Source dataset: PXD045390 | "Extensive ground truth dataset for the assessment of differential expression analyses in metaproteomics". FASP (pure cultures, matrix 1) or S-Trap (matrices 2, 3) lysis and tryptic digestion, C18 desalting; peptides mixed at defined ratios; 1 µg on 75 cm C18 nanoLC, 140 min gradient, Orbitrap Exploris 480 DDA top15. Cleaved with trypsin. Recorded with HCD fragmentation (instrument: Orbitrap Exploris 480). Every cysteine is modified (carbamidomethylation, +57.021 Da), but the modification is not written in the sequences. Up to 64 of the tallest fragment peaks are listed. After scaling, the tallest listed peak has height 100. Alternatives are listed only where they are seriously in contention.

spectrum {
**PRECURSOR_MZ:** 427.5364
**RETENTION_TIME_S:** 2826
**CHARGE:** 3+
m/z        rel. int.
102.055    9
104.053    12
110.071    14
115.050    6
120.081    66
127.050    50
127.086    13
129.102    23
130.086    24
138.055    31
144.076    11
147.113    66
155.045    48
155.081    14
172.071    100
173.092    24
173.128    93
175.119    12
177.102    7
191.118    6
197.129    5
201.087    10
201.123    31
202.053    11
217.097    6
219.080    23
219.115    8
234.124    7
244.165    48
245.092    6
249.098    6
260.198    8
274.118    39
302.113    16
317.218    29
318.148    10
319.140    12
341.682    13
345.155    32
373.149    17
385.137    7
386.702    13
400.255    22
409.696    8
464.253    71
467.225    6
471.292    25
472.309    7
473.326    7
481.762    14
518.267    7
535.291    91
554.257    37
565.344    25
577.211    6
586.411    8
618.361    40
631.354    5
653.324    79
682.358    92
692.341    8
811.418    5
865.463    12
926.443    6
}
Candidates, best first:
1) AEGPDDMPAHIK	0.90
Mods: none
Monoisotopic mass: 1279.5867 Da
Error: +0.5 ppm
Share of listed intensity explained: 14%
Bonds covered: 6 of 11
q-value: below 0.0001
Neutral mass: 1279.587 Da
Order not shown by the fragments: A1-E2, G3-P4, D6-M7, P8-H10
Annotated peaks: 102.055 (immonium E), 104.053 (immonium M), 110.071 (immonium H), 129.102 (y1-H2O), 130.086 (y1-NH3), 147.113 (y1), 173.092 (a2), 201.087 (b2), 260.198 (y2), 565.344 (y5), 811.418 (y7), 926.443 (y8)
Likely also present: GNFAM(ox)GIK (2+, m/z 427.21): 172.071 (b2), 317.218 (y3), 319.140 (b3), 464.253 (y4), 535.291 (y5), 682.358 (y6)